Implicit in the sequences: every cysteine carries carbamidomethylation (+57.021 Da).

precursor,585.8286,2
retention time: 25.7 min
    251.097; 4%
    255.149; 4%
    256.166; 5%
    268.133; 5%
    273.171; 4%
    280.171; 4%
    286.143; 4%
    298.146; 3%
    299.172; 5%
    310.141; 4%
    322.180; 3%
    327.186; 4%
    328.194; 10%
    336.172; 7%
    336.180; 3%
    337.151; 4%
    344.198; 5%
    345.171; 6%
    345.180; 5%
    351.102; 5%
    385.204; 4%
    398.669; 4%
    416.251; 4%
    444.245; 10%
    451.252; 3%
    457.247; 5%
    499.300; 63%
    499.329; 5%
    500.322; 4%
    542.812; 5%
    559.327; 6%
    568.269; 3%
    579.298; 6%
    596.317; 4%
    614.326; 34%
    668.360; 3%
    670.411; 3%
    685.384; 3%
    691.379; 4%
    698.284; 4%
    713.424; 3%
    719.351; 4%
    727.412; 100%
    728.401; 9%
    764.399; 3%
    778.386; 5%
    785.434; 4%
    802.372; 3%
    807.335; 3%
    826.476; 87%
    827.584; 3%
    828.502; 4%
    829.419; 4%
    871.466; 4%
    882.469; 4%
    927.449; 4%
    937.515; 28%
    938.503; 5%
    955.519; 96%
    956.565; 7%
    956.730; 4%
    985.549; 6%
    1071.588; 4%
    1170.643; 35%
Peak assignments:
y4: 499.300
y5 +D: 614.326
y6 +L: 727.412
y7 +V: 826.476
y8 +E: 955.519
b3 +SKE: 345.180
b4 +V: 444.245
b7 +LDI: 785.434
y2-17: 255.149
y5-18: 596.317
y8-18: 937.515
y8-17: 938.503
b8-17: 882.469
a4: 416.251
precursor: 1170.643
Assignment: SKEVLDINPR [high]
Calculated monoisotopic mass: 1169.6404 Da | Explained intensity: 68% | Observed mass: 1169.643 Da | Order taken from the database: S1-K2, N8-R10

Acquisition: Digest: trypsin. Measurements were performed with timsTOF Pro as the instrument.